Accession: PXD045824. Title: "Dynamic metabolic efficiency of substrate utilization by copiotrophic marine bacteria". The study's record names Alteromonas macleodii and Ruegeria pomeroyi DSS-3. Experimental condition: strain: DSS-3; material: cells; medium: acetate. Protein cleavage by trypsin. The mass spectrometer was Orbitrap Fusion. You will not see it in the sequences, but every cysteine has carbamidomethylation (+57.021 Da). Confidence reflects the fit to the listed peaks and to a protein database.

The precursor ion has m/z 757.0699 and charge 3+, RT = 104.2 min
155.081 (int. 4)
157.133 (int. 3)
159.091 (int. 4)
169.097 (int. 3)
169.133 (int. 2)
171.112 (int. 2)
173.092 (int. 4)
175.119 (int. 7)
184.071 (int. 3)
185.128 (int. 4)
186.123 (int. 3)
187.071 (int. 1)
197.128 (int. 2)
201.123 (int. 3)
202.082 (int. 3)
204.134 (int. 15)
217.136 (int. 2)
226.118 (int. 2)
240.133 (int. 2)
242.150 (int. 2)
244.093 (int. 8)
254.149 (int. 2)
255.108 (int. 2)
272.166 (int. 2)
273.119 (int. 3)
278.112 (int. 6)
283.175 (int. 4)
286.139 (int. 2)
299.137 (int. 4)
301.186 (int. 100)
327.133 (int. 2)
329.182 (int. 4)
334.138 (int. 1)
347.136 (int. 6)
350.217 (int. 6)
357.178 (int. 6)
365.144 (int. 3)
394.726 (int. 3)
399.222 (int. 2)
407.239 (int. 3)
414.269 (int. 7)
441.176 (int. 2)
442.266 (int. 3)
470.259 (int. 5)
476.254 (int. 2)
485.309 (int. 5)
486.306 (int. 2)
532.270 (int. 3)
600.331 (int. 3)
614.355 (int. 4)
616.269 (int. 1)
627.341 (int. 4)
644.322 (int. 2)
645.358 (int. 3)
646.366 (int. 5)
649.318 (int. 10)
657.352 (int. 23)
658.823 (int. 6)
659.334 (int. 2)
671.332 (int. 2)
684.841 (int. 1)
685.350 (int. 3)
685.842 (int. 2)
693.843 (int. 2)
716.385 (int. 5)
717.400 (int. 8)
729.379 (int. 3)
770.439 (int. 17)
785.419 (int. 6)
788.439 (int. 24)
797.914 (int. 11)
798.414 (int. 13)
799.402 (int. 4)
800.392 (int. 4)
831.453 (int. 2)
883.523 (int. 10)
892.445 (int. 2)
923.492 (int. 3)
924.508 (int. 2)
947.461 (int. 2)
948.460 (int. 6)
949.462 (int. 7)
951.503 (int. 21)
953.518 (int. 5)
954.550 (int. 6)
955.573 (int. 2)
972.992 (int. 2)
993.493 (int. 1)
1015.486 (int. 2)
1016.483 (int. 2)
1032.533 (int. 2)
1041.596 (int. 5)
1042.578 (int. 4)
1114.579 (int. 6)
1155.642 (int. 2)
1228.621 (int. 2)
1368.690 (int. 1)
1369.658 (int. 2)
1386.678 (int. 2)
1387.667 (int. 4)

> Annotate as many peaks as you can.
| m/z | ion |
|---|---|
| 204.134 | y2 |
| 301.186 | y3 |
| 414.269 | y4 |
| 485.309 | y5 |
| 600.331 | y6 |
| 657.352 | y7 |
| 329.182 | y7++ |
| 770.439 | y8 |
| 883.523 | y9 |
| 442.266 | y9++ |
| 954.550 | y10 |
| 1041.596 | y11 |
| 1155.642 | y12 |
| 350.217 | b3 |
| 407.239 | b4 |
| 646.366 | b7 |
| 717.400 | b8 |
| 788.439 | b9 |
| 394.726 | b9++ |
| 951.503 | b10 |
| 476.254 | b10++ |
| 1228.621 | b12 |
| 1386.678 | b14 |
| 693.843 | b14++ |
| 186.123 | y2-H2O |
| 283.175 | y3-H2O |
| 649.318 | b13-H2O++ |
| 1369.658 | b14-NH3 |
| 684.841 | b14-H2O++ |
| 797.914 | b16-H2O++ |
| 798.414 | b16-NH3++ |
| 155.081 | internal GP |
| 157.133 | internal AL-CO |
| 169.097 | internal PA |
| 171.112 | internal LG |
| 184.071 | internal NS-H2O |
| 185.128 | internal AL |
| 187.071 | internal DA |
| 202.082 | internal NS |
| 226.118 | internal GPA |
| 240.133 | internal PAA |
| 244.093 | internal GDA |
| 255.108 | internal NSA-H2O |
| 273.119 | internal NSA |
| 278.112 | internal YN |
| 286.139 | internal LGD |
| 299.137 | internal YY-CO |
| 327.133 | internal YY |
| 347.136 | internal YNS-H2O |
| 357.178 | internal LGDA |
| 365.144 | internal YNS |
| 399.222 | internal LLGD |
| 441.176 | internal YYN |

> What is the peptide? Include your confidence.
VLHGPAAAAYYNSALLGDALPGK - firm, 99%